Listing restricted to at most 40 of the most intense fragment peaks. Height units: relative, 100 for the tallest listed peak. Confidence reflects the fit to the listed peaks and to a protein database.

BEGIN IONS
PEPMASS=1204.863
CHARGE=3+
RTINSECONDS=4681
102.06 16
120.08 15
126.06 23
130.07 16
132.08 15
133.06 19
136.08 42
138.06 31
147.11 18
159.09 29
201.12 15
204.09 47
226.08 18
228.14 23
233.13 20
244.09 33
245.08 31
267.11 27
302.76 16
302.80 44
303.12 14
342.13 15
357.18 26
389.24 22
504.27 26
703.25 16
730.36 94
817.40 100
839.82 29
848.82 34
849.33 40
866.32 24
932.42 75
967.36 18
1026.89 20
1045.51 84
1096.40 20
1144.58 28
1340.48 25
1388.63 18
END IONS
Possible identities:
1) EHFC(cam)EYTEDELNEILNGMDEVLDSPEDLEK | 99%
Mods: carbamidomethylation on C4
Chemical formula: C153H230N36O61S2
Calculated mass: 3611.5444 Da
Intensity explained: 77%
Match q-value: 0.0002
Measured neutral mass: 3611.567 Da
Order taken from the database: E1-H2, F3-E5, D9-E10, L11-E13, I14-M18, D19-E20, P25-E26, L28-E29
Peak annotations: 102.06 -> a1, 120.08 -> Imm-F, 130.07 -> y2-NH3++, 136.08 -> Imm-Y, 147.11 -> y1, 226.08 -> internal NE-H2O, 228.14 -> internal LN, 244.09 -> internal NE, 245.08 -> internal ED, 267.11 -> b2, 303.12 -> internal NGM, 342.13 -> internal PED, 357.18 -> y6-NH3++, 389.24 -> y3, 504.27 -> y4, 703.25 -> b5, 730.36 -> y6, 817.40 -> y7, 839.82 -> b13-H2O++, 848.82 -> b13++, 849.33 -> b13++ M+1, 866.32 -> b6, 932.42 -> y8, 967.36 -> b7, 1045.51 -> y9, 1096.40 -> b8, 1144.58 -> y10, 1340.48 -> b10, 1388.63 -> y12

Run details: Species listed for the study: Mus musculus and Rattus norvegicus. Proteolytic enzyme: trypsin. Fragmented using HCD.